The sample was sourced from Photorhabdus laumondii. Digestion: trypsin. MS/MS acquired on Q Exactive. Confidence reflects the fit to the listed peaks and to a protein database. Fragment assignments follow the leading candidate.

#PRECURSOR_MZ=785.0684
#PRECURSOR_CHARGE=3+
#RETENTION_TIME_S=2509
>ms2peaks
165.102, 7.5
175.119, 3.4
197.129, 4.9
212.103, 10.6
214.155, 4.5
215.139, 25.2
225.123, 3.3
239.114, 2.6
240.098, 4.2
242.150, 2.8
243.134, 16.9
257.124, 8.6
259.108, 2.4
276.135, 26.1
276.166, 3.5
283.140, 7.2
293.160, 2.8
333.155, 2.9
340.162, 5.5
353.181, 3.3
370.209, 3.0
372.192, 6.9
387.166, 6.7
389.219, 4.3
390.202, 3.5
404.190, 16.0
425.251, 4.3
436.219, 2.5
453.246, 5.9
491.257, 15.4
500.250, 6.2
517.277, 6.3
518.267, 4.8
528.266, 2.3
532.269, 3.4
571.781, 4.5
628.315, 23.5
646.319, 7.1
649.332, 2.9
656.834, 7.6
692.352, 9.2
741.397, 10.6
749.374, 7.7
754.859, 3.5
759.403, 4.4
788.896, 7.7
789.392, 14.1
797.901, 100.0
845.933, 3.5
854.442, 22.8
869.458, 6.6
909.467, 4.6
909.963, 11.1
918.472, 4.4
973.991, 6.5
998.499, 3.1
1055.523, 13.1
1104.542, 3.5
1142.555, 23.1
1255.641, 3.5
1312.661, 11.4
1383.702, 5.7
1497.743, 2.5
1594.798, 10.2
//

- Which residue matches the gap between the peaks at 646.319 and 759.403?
  The residue matching the gap of 113.084 is leucine or isoleucine (L/I), residue mass 113.084.

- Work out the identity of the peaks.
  {"y1+ +R": 175.119, "y2+ +T": 276.166, "y4+ +SQ": 491.257, "y5+ +H": 628.315, "y6+ +L": 741.397, "y7+ +Q": 869.458, "y8+ +E": 998.499, "y9+ +G": 1055.523, "y9++": 528.266, "y10+ +S": 1142.555, "y10++": 571.781, "y11+ +L": 1255.641, "y12+ +G": 1312.661, "y12++": 656.834, "y13+ +A": 1383.702, "y13++": 692.352, "y14+ +N": 1497.743, "y14++": 749.374, "y15+ +P": 1594.798, "y15++": 797.901, "y16++ +L": 854.442, "y17++ +Q": 918.472, "b2+ +EI": 243.134, "b3+ +F": 390.202, "b4+ +Q": 518.267, "b5+ +Q": 646.319, "b6+ +L": 759.403, "y15-H2O++": 788.896, "y15-NH3++": 789.392, "y16-NH3++": 845.933, "y17-H2O++": 909.467, "y17-NH3++": 909.963, "y18-NH3++": 973.991, "b2-H2O+": 225.123, "b3-H2O+": 372.192, "b4-H2O+": 500.250, "a2+": 215.139, "internal PN": 212.103, "internal QL-CO": 214.155, "internal QL": 242.150, "internal QQ": 257.124, "internal FQ": 276.135, "internal PNA": 283.140, "internal PNAG": 340.162, "internal QQL": 370.209, "internal IFQ": 389.219, "internal FQQ": 404.190, "internal QLPN": 453.246, "internal IFQQ": 517.277}

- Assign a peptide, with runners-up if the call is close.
  EIFQQLPNAGLSGEQLHSQTR
Confidence: very high, 99%
Runners-up: none close